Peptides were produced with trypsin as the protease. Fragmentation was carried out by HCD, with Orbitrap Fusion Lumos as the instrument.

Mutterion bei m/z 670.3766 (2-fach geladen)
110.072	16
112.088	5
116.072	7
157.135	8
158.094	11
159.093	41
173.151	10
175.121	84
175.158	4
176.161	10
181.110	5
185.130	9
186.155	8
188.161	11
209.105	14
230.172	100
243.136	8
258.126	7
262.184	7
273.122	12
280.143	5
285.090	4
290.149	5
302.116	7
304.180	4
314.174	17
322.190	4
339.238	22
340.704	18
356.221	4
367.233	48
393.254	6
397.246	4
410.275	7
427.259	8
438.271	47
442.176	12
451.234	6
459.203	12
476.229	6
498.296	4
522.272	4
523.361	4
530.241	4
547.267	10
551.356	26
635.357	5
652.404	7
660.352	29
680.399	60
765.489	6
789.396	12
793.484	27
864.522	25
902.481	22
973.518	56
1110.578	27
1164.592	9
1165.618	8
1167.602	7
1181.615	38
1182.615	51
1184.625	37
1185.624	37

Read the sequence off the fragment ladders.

Since the precursor at m/z 670.3766 has charge 2+, its neutral mass is 1338.739 Da.

y series, reading in from the C-terminus, initial value water plus a proton (19.018):
y1 175.121: +156.103 = R
y2 290.149: +115.028 = D
y3 476.229: +186.080 = W
y4 547.267: +71.038 = A
y5 660.352: +113.085 = L/I
y6 789.396: +129.044 = E
y7 902.481: +113.085 = L/I
y8 973.518: +71.037 = A
Last y ion to whole peptide (MH+): 366.23 = H with the terminal +229.16

b ladder as read from the N-terminus, with a proton (1.007) as the base:
b1 367.233: +366.226 = H with the terminal +229.16
b2 438.271: +71.038 = A
b3 551.356: +113.085 = L/I
b4 680.399: +129.043 = E
b5 793.484: +113.085 = L/I
b6 864.522: +71.038 = A
The whole peptide (MH+ - H2O) lies 457.21 above the last b ion, matching an unresolved gap

The matched peptide is [TMT6plex]-HAIELAWDR, calculated mass 1338.725 Da. Telling L from I takes more than these masses.

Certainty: firm, 99%
Labelled peaks: 175.121 y1, 290.149 y2, 476.229 y3, 547.267 y4, 660.352 y5, 789.396 y6, 902.481 y7, 973.518 y8, 367.233 b1, 438.271 b2, 551.356 b3, 680.399 b4, 340.704 b4 2+, 793.484 b5, 397.246 b5 2+, 864.522 b6, 158.094 y1-NH3, 273.122 y2-NH3, 459.203 y3-NH3, 530.241 y4-NH3, 339.238 a1, 410.275 a2, 523.361 a3, 652.404 a4, 765.489 a5, 157.135 internal AI-CO, 185.130 internal AI, 243.136 internal IE, 258.126 internal AW, 302.116 internal WD, 314.174 internal AIE, 356.221 internal IEL, 427.259 internal AIEL, 110.072 immonium H, 112.088 immonium R-NH3, 159.093 immonium W, 230.172 whole tag